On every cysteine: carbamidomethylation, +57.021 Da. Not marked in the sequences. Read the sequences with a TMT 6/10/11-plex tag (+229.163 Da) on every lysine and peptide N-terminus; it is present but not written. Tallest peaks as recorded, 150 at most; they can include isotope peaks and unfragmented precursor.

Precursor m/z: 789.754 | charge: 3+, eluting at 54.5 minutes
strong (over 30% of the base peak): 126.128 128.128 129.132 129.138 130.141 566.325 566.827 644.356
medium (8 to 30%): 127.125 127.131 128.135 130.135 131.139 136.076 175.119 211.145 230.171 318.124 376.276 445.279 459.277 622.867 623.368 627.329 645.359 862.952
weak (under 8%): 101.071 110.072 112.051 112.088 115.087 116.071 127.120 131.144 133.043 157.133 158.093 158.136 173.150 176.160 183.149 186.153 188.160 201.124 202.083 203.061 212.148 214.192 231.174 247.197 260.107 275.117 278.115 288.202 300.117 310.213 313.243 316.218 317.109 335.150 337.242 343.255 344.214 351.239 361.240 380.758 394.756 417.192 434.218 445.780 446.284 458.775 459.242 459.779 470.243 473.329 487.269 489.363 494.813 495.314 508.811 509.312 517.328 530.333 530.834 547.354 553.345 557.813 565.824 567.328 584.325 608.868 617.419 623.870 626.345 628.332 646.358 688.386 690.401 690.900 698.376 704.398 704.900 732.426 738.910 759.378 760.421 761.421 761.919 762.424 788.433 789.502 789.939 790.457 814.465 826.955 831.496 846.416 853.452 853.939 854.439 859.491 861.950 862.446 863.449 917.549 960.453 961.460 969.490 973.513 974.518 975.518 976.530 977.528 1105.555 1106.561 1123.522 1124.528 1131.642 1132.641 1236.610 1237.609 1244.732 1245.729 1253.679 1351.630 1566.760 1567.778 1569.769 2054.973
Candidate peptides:
- NKSEVDLYNSDPLVCR (confident, 99%)
Molecular formula: C96[13C]8H169N25[15N]2O33S; Intensity explained: 85%; Bonds covered: 14 of 15; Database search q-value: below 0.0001; Source protein: Monoglyceride lipase (Mgll, O35678); Protein positions: 187-202; Species: Mus musculus
Fragment assignments: [(175.119, "y1"), (335.150, "y2"), (434.218, "y3"), (644.356, "y5"), (759.378, "y6"), (846.416, "y7"), (960.453, "y8"), (1123.522, "y9"), (1236.610, "y10"), (1351.630, "y11"), (344.214, "b1"), (351.239, "b2(2+)"), (394.756, "b3(2+)"), (917.549, "b4"), (459.277, "b4(2+)"), (508.811, "b5(2+)"), (1131.642, "b6"), (566.325, "b6(2+)"), (1244.732, "b7"), (622.867, "b7(2+)"), (704.398, "b8(2+)"), (761.421, "b9(2+)"), (862.446, "b11(2+)"), (158.093, "y1-NH3"), (318.124, "y2-NH3"), (417.192, "y3-NH3"), (627.329, "y5-NH3"), (557.813, "b6-NH3(2+)"), (853.452, "b11-H2O(2+)"), (853.939, "b11-NH3(2+)"), (316.218, "a1"), (183.149, "int(PL-CO)"), (202.083, "int(NS)"), (211.145, "int(PL)"), (260.107, "int(VC)"), (278.115, "int(YN)"), (300.117, "int(SDP)"), (310.213, "int(PLV)"), (317.109, "int(NSD)"), (470.243, "int(PLVC)"), (112.088, "Imm-R-NH3"), (133.043, "Imm-C(cam)"), (136.076, "Imm-Y"), (230.171, "cleaved tag"), (126.128, "reporter"), (127.120, "reporter"), (127.125, "reporter"), (127.131, "reporter"), (128.128, "reporter"), (128.135, "reporter"), (129.132, "reporter"), (129.138, "reporter"), (130.135, "reporter"), (130.141, "reporter"), (131.139, "reporter"), (131.144, "reporter"), (212.148, "int(PL) iso1"), (231.174, "cleaved tag iso1"), (459.779, "b4(2+) iso1"), (509.312, "b5(2+) iso1"), (566.827, "b6(2+) iso1"), (567.328, "b6(2+) iso2"), (623.368, "b7(2+) iso1"), (623.870, "b7(2+) iso2"), (628.332, "y5-NH3 iso1"), (645.359, "y5 iso1"), (646.358, "y5 iso2"), (704.900, "b8(2+) iso1"), (761.919, "b9(2+) iso1"), (762.424, "b9(2+) iso2"), (854.439, "b11-NH3(2+) iso1"), (862.952, "b11(2+) iso1"), (863.449, "b11(2+) iso2"), (961.460, "y8 iso1"), (1124.528, "y9 iso1"), (1132.641, "b6 iso1"), (1237.609, "y10 iso1"), (1245.729, "b7 iso1")]

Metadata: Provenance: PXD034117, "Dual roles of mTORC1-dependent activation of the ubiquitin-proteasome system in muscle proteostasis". organism=Mus musculus. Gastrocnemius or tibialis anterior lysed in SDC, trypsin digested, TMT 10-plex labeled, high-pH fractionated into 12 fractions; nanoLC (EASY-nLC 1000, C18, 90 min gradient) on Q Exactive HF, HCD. Recorded for this sample: material: skeletal muscle. Peptides were generated by digestion with trypsin. These spectra were measured on Q Exactive HF.